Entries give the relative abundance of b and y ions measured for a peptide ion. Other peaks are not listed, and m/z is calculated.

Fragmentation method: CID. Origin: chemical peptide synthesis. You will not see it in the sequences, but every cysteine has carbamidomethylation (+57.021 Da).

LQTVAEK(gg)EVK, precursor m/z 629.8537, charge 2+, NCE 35
242.150 : 290 (b2)
246.181 : 90 (y2)
343.198 : 120 (b3)
373.706 : 20 (y5 2+)
375.224 : 50 (y3)
442.266 : 60 (b4)
442.745 : 20 (b7 2+)
458.759 : 10 (y7 2+)
509.282 : 90 (y8 2+)
513.303 : 30 (b5)
556.801 : 40 (b9 2+)
573.312 : 160 (y9 2+)
617.362 : 150 (y4)
642.346 : 30 (b6)
746.404 : 210 (y5)
817.441 : 690 (y6)
884.484 : 50 (b7)
916.510 : 320 (y7)
1013.526 : 150 (b8)
1017.557 : 1000 (y8)
1112.595 : 160 (b9)

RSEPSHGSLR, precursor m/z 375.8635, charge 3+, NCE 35
175.119 : 112 (y1)
244.140 : 180 (b2)
285.161 : 764 (y5 2+)
288.203 : 56 (y2)
328.677 : 56 (y6 2+)
347.667 : 360 (b6 2+)
376.178 : 22 (b7 2+)
419.694 : 112 (b8 2+)
432.257 : 1000 (y4)
441.725 : 45 (y8 2+)
470.236 : 45 (b4)
476.236 : 34 (b9 2+)
485.241 : 45 (y9 2+)
557.268 : 494 (b5)
569.315 : 112 (y5)
656.347 : 22 (y6)
753.400 : 22 (y7)

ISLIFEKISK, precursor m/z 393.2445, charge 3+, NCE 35
201.123 : 140 (b2)
347.229 : 10 (y3)
376.221 : 50 (y6 2+)
432.763 : 140 (y7 2+)
489.305 : 640 (y8 2+)
532.821 : 1000 (y9 2+)
604.366 : 10 (y5)
751.435 : 60 (y6)